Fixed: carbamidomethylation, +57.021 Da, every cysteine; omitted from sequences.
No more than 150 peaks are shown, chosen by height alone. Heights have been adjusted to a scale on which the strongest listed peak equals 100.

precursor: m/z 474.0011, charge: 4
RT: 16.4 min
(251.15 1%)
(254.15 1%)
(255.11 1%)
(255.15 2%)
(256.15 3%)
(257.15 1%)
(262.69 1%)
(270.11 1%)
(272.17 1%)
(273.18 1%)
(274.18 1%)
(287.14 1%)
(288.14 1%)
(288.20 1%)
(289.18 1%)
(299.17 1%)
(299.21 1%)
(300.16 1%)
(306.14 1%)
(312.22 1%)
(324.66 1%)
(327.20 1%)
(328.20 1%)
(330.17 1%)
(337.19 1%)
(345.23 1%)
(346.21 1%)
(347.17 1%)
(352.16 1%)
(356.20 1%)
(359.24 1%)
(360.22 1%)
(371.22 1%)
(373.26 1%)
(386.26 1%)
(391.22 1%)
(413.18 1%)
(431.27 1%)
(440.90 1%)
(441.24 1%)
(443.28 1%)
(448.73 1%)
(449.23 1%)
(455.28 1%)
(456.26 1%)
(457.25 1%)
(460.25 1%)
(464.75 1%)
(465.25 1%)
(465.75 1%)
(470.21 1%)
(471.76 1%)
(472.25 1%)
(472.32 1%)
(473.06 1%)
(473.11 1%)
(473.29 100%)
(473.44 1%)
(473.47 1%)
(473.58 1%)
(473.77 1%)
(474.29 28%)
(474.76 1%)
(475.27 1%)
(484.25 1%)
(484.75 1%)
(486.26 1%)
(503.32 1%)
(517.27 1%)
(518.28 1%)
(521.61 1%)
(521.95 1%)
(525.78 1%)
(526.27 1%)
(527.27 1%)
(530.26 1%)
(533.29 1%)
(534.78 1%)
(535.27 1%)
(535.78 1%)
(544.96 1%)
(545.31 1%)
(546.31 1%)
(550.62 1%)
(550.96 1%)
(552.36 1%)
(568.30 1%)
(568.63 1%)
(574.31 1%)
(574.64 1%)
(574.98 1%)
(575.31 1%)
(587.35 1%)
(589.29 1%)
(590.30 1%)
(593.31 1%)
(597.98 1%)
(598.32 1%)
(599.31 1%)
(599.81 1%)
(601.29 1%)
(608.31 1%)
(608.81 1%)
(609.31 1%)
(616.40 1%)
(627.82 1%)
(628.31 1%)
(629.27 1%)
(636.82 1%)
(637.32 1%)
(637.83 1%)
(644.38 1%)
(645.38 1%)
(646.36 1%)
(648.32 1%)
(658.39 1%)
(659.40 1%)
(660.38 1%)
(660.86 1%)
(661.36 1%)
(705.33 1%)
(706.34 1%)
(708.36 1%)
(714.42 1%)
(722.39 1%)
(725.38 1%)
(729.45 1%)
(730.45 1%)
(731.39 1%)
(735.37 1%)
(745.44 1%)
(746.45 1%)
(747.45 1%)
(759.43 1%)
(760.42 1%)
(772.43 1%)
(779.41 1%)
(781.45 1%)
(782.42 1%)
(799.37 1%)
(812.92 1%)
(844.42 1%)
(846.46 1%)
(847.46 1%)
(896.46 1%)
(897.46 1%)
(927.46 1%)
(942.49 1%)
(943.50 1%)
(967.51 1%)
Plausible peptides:
1) TAASLEHLQPGDKAELGR - highly likely, 90%
Precursor neutral mass: 1891.975 Da
Order not fixed by the main ion series: H7-Q9, P10-K13, A14-E15, L16-R18
Peaks accounted for: 545.31 [y5]; 574.31 [y16+++]; 574.64 [y16+++ isotope]; 456.26 [y4-H2O]; 471.76 [y9++]; 546.31 [y5 isotope]; 457.25 [y4-NH3]; 550.62 [y15+++]; 942.49 [y9]; 550.96 [y15+++ isotope]; 345.23 [y3]; 660.86 [y12++]; 574.98 [y16+++ 2nd isotope]; 661.36 [y12++ isotope]; 328.20 [y3-NH3]; 896.46 [y17++]; 527.27 [y10-NH3++]; 597.98 [y17+++]; 725.38 [y13++]; 598.32 [y17+++ isotope]; 440.90 [y12+++]; 521.61 [y14+++]; 943.50 [y9 isotope]; 441.24 [y12+++ isotope]; 575.31 [y16+++ 3rd isotope]
Likely also present: SLELLKDK/2 at m/z 473.28, with 330.17 [b3]; 503.32 [y4]; 616.40 [y5]; 745.44 [y6]

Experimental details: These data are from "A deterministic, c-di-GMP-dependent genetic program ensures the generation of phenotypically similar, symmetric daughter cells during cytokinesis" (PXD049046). The sample was obtained from Myxococcus xanthus. Sample details: material: cells; treatment: biotin 100 µM and cephalexin 35 µg/ml; time: 4 h; medium: 1% CTT liquid medium; extract: streptavidin enrichment of biotinylated proteins, on-bead tryptic digest. The peptides come from proteins digested with trypsin. The spectra come from Orbitrap Exploris 480, and fragmentation was by HCD.